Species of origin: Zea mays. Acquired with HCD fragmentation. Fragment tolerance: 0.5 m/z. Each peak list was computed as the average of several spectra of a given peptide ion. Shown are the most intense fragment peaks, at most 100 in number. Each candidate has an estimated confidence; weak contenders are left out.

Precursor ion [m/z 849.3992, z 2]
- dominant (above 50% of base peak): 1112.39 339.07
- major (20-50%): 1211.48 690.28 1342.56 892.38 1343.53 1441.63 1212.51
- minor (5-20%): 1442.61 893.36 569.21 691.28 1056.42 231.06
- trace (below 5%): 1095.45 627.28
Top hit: QQVMVGYSDSGKDAGR, almost certain
Modified residues: none | Elemental formula: C69H112N22O26S | Monoisotopic mass: 1696.7839 Da | Explained intensity: 92% | Source protein: Phosphoenolpyruvate carboxylase 1 (PEP1, P04711) | Protein positions: 595-610 | Species: Zea mays
Identified fragments: 339.07 -> b(3)-NH3+; 569.21 -> b(5)-NH3+; 690.28 -> y(7)+; 691.28 -> y(7)+ isotope; 892.38 -> y(9)+; 1112.39 -> y(11)+; 1211.48 -> y(12)+; 1212.51 -> y(12)+ isotope; 1342.56 -> y(13)+; 1343.53 -> y(13)+ isotope; 1441.63 -> y(14)+; 1442.61 -> y(14)+ isotope